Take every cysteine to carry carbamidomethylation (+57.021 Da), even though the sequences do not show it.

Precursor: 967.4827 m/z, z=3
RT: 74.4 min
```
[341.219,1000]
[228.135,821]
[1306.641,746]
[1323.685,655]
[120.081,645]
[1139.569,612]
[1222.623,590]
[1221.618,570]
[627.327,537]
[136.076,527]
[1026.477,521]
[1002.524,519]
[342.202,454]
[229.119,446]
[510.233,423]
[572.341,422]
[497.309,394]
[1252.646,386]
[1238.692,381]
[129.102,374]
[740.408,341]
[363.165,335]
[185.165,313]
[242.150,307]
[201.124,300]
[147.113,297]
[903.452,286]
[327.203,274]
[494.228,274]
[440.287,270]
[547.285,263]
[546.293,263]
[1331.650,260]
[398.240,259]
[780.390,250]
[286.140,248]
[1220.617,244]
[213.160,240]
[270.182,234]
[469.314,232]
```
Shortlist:
#1 VVALNNGEADMIDGIDATVVDQITGAGNK, toss-up
Fragment annotation: 129.102: y1-H2O+, 147.113: y1+, 270.182: b3+, 469.314: a5+, 497.309: b5+, 547.285: y6+, 780.390: b8-NH3+, 903.452: y9+, 1002.524: y10+

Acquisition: enzyme=trypsin. Fragmentation was carried out by HCD, with Orbitrap Exploris 480 as the instrument.